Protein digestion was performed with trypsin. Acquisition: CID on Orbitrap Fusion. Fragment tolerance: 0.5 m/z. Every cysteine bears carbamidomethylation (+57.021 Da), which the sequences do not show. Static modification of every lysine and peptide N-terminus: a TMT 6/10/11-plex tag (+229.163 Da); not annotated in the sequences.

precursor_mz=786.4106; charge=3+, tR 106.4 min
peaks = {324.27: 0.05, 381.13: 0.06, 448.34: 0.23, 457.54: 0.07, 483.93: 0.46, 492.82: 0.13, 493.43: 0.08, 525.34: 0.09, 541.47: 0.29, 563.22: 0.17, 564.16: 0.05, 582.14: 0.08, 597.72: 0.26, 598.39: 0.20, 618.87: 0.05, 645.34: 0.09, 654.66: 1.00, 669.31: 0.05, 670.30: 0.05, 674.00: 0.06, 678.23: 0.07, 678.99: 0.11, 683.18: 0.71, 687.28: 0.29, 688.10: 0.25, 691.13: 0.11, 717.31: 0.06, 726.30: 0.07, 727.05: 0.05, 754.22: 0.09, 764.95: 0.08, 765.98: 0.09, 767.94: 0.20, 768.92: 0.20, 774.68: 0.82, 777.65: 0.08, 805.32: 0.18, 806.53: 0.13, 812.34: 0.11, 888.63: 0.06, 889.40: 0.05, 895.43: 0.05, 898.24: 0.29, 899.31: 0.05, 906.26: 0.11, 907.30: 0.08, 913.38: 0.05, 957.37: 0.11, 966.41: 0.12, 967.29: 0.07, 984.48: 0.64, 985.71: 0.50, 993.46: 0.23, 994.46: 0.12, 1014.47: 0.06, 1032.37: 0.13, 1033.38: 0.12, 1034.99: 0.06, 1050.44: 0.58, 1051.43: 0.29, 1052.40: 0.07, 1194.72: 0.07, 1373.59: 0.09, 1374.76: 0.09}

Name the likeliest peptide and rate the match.
PVVSAETAPLLGSTNQDGTDR
Conf.: 0.99

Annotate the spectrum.
448.34 is y4, 492.82 is b8²⁺, 525.34 is b3, 541.47 is b9²⁺, 563.22 is y5, 564.16 is y5 M+1, 582.14 is y11²⁺, 597.72 is b10²⁺, 645.34 is b11-H2O²⁺, 654.66 is b11²⁺, 674.00 is b12-H2O²⁺, 683.18 is b12²⁺, 687.28 is y13²⁺, 691.13 is y6, 717.31 is b13-H2O²⁺, 726.30 is b13²⁺, 767.94 is b14-H2O²⁺, 805.32 is y7, 812.34 is b6, 895.43 is b7-H2O, 898.24 is b16²⁺, 906.26 is y8, 907.30 is y8 M+1, 913.38 is b7, 966.41 is y19²⁺ or b8-H2O, 984.48 is b8 or b18²⁺, 993.46 is y9, 994.46 is y9 M+1, 1050.44 is y10, 1051.43 is y10 M+1, 1194.72 is b10, 1373.59 is y13, 1374.76 is y13 M+1

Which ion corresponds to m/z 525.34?
m/z 525.34 represents b3, namely the first 3 residues (PVV), charge 1+.

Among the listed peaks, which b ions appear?
b3, b6, b7, b8, b9, b10, b11, b12, b13 and b16.

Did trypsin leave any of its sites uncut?
No missed sites.